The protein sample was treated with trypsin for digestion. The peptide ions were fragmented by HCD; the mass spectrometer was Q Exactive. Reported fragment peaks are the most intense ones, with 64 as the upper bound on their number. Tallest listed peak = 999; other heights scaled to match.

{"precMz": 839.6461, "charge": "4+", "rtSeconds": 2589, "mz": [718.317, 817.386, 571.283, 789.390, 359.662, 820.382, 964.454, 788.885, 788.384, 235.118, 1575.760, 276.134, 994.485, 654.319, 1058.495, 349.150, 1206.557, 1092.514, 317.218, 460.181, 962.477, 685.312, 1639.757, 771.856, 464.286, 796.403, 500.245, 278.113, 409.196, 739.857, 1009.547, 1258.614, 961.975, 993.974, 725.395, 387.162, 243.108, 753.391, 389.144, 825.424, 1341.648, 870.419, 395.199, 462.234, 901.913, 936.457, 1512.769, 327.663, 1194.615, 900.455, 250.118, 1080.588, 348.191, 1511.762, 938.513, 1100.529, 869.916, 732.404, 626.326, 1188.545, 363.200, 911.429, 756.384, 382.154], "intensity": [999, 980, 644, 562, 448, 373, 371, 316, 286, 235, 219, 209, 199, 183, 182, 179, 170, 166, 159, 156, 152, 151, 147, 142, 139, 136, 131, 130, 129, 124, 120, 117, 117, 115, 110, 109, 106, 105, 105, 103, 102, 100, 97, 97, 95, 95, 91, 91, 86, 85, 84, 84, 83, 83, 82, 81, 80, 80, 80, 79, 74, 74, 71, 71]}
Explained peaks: 317.218 y3 +GLK, 464.286 y4 +F, 1058.495 y9, 1258.614 y11 +TV, 771.856 y13 2+ +HM[Oxidation], 1639.757 y14 +P, 820.382 y14 2+, 901.913 y15 2+ +Y, 993.974 y17 2+ +AL, 387.162 b3 +DRD, 500.245 b4 +I, 571.283 b5 +A, 718.317 b6 +M[Oxidation], 359.662 b6 2+, 817.386 b7 +V, 409.196 b7 2+, 964.454 b8 +F, 1092.514 b9 +Q, 1206.557 b10 +N, 685.312 b11 2+ +Y, 1341.648 y12-CH4SO, 739.857 y13-CH4SO 2+, 1575.760 y14-CH4SO, 788.384 y14-CH4SO 2+, 869.916 y15-CH4SO 2+, 961.975 y17-CH4SO 2+, 654.319 b6-CH4SO, 753.391 b7-CH4SO, 900.455 b8-CH4SO, 1188.545 b10-H2O, 789.390 a7, 936.457 a8, 235.118 int. PH, 243.108 int. QN, 250.118 int. NY-CO, 276.134 int. FQ, 278.113 int. NY, 348.191 int. YAL, 349.150 int. NYA, 382.154 int. PHM[Oxidation], 462.234 int. NYAL, 788.885 y14-CH4SO 2+ M+1, 870.419 y15-CH4SO 2+ M+1, 962.477 y17-CH4SO 2+ M+1, 994.485 y17 2+ M+1
Call: DRDIAM[Oxidation]VFQNYALYPHM[Oxidation]TVYDNMAFGLK
ID confidence: 50%
Other contenders: DRDIAM[Oxidation]VFQNYALYPHMTVYDNM[Oxidation]AFGLK 50%
Protein match: Carbohydrate ABC transporter ATP-binding protein, CUT1 family (SAMN05660923_02794, A0A1H3E164)
Residues: 75-102
Precursor neutral mass: 3354.555 Da